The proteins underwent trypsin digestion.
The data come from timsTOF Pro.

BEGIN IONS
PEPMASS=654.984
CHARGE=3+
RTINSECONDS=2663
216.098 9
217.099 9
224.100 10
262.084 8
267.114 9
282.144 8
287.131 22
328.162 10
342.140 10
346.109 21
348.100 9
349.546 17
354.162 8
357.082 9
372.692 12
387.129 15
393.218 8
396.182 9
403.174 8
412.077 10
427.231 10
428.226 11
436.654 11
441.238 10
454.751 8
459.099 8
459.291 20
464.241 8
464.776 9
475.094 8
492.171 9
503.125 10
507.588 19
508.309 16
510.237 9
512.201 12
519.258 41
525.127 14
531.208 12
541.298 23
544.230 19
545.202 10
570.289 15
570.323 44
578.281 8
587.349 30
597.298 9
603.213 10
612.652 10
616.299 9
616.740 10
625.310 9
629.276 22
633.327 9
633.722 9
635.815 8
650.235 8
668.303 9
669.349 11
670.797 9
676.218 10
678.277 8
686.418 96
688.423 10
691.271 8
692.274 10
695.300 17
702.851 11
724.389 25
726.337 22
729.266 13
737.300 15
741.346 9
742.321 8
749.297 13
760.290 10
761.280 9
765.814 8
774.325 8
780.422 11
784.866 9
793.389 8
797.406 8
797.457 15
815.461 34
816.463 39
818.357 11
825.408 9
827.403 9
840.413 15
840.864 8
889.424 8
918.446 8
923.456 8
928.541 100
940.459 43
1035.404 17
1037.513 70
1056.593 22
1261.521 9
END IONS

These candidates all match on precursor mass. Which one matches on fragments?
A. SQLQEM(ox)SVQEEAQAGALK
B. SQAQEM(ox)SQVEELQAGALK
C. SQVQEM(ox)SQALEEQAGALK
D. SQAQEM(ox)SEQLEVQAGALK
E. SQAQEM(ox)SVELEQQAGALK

Candidate D.

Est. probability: 99%
Fragment matches: 216.098 -> b2, 287.131 -> b3, 328.162 -> int. QAQ, 459.291 -> y5, 464.776 -> y9++, 492.171 -> int. QEM(ox)S, 544.230 -> b5, 570.323 -> y6-NH3, 587.349 -> y6, 686.418 -> y7, 691.271 -> b6, 760.290 -> b7-H2O, 761.280 -> b7-NH3, 797.457 -> y8-H2O, 815.461 -> y8, 928.541 -> y9, 1035.404 -> b9, 1056.593 -> y10